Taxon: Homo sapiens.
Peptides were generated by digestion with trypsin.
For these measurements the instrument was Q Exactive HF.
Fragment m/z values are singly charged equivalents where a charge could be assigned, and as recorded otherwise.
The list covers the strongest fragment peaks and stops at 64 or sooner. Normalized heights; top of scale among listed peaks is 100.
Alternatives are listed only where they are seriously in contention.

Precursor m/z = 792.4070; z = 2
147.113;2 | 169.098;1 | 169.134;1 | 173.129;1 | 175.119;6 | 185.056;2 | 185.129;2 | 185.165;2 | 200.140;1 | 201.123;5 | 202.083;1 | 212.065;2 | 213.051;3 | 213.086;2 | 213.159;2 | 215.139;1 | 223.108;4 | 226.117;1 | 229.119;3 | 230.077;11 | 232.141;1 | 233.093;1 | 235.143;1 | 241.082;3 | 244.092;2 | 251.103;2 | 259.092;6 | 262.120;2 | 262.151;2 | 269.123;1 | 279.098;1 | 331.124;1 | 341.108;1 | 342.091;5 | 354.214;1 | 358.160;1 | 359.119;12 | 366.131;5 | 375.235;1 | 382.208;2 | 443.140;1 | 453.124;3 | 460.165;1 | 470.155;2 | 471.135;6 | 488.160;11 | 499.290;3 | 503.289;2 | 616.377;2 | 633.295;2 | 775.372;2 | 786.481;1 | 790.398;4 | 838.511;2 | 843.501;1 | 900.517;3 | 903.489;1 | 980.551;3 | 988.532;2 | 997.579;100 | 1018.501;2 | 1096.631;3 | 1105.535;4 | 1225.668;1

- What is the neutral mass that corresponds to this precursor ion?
  Result 1582.799 Da; calc: (m/z − 1.00728) × 2.

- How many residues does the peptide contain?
  The peptide is 16 residues long.

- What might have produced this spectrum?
  DNEEVPGGGIITGIGR (99%)

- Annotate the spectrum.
  997.58 (y11), 359.12 (b3), 230.08 (b2), 488.16 (b4), 471.14 (b4-NH3), 259.09 (int(EE)), 175.12 (y1), 201.12 (int(EV-CO)), 342.09 (b3-NH3), 1096.63 (y12), 213.05 (b2-NH3), 499.29 (y11++), 241.08 (int(EE-H2O)), 900.52 (y10), 980.55 (y11-NH3), 229.12 (int(EV)), 503.29 (y5), 244.09 (int(NE)), 382.21 (int(PGGGI)), 616.38 (y6), 212.07 (b2-H2O), 470.16 (b4-H2O), 331.12 (a3), 232.14 (y2), 269.12 (int(PGGG)), 460.17 (a4), 215.14 (int(IT)), 358.16 (int(EEV)), 202.08 (a2), 1225.67 (y13), 786.48 (y8), 843.50 (y9), 341.11 (b3-H2O)